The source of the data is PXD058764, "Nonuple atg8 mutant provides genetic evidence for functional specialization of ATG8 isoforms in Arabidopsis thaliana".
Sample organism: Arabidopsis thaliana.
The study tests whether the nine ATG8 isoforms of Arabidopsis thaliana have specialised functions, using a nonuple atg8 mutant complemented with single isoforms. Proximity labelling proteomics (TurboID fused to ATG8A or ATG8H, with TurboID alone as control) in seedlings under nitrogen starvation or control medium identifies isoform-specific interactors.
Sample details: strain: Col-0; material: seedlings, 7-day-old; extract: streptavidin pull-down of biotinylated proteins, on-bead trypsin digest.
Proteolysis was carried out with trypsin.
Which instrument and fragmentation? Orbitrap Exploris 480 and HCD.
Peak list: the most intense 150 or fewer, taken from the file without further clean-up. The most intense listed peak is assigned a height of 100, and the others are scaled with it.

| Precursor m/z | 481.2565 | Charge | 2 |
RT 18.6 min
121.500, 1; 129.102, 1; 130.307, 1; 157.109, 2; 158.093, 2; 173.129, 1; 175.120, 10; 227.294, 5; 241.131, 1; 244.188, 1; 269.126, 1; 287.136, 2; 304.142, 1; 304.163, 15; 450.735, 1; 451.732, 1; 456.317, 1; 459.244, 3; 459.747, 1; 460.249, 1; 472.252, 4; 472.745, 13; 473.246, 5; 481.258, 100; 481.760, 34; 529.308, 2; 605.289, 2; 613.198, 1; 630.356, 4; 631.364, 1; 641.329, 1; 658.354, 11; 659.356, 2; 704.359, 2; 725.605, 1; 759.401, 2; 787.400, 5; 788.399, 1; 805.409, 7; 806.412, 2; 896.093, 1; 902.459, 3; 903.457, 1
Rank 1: RTVTAEER, probability 0.99
Calculated monoisotopic mass: 960.4989 Da
Precursor error: -0.4 ppm
Cleavages seen: 6 of 7
Observed mass: 960.498 Da
Stretches of unproven order: T4-A5
Interpreted peaks: 175.120 is y(1), 304.163 is y(2), 605.289 is y(5), 704.359 is y(6), 805.409 is y(7), 529.308 is b(5), 658.354 is b(6), 787.400 is b(7), 157.109 is y(1)-H2O, 158.093 is y(1)-NH3, 287.136 is y(2)-NH3, 241.131 is b(2)-NH3, 641.329 is b(6)-NH3, 630.356 is a(6), 759.401 is a(7), 472.252 is precursor-H2O(2+), 472.745 is precursor-NH3(2+), 481.258 is precursor(2+), 473.246 is precursor-NH3(2+)+i, 481.760 is precursor(2+)+i, 631.364 is a(6)+i, 659.356 is b(6)+i, 788.399 is b(7)+i, 806.412 is y(7)+i